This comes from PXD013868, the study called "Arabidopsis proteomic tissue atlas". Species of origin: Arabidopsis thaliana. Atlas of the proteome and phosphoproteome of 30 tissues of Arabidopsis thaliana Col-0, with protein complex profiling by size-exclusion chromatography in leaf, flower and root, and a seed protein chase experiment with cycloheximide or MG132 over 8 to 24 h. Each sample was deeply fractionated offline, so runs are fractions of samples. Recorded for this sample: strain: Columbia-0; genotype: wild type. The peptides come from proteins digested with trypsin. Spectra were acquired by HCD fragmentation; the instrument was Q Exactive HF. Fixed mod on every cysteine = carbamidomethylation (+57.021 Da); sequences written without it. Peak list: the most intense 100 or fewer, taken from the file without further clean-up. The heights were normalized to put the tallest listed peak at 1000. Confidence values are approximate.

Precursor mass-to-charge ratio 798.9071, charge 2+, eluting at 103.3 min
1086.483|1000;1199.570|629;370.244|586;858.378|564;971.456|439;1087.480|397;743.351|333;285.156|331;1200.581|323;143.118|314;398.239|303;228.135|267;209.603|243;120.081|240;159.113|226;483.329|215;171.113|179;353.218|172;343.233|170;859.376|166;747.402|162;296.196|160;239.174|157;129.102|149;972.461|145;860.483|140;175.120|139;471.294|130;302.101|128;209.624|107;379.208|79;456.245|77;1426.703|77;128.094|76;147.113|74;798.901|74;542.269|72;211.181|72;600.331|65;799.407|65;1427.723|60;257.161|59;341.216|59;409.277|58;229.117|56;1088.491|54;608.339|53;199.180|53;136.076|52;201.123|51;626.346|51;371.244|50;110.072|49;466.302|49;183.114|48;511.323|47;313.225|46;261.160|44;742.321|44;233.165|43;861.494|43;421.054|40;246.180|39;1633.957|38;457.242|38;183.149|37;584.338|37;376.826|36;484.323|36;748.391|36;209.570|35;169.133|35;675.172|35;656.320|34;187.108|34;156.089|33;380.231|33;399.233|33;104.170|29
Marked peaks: 175.120 y1; 379.208 y3; 542.269 y4; 656.320 y5; 743.351 y6; 858.378 y7; 971.456 y8; 1086.483 y9; 1199.570 y10; 1426.703 y13; 171.113 b2; 228.135 b3; 285.156 b4; 398.239 b5; 511.323 b6; 626.346 b7; 380.231 b5-H2O; 608.339 b7-H2O; 143.118 a2; 257.161 a4; 370.244 a5; 483.329 a6; 798.901 prec^2; 201.123 int LD-CO; 229.117 int LD; 341.216 int LGGL; 120.081 Imm-F; 136.076 Imm-Y; 371.244 a5 M+1; 799.407 prec^2 M+1; 859.376 y7 M+1; 972.461 y8 M+1; 1087.480 y9 M+1; 1088.491 y9 M+2; 1200.581 y10 M+1
Candidate: GLGGLLDIDSNYGFR
Assignment confidence: high, 99%
Modified residues: none; Formula: C71H109N19O23; Calculated mass: 1595.7944 Da; Precursor mass error: +3.3 ppm; Share of listed intensity explained: 69%; Backbone bonds with an ion: 12 of 14; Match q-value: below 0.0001; Order not fixed by the main ion series: G1-L2, G13-F14